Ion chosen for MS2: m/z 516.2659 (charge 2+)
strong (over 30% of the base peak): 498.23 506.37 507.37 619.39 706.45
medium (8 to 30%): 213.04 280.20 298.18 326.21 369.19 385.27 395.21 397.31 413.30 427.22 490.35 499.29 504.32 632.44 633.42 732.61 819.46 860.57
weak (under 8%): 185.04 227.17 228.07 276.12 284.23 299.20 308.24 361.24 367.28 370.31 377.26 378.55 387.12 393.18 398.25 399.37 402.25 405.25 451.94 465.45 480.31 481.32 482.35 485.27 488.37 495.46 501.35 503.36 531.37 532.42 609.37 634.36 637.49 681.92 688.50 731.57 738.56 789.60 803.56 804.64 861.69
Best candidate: [Delta:H(2)C(2)]-EGLSLTEEK - 80%
Precursor neutral mass: 1030.517 Da
Fragment annotation:
a2 185.04
b2 213.04
y2 276.12
a3 298.18
b3-H2O 308.24
b3 326.21
a4 385.27
b4-H2O 395.21
y3 405.25
b4 413.30
y4-H2O 488.37
y4 506.37
b6-H2O 609.37
y5 619.39
y6-H2O 688.50
y6 706.45
y7 819.46

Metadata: This sample is of Bacillus subtilis subsp. subtilis str. 168 origin. Conditions of this sample: strain: 168 trp+; material: cells; extract: trypsin digest; method: LTQ Orbitrap Elite, CID. The peptides come from proteins digested with trypsin. Fragmentation technique: CID. Expect fragment mass errors of up to 0.5 m/z.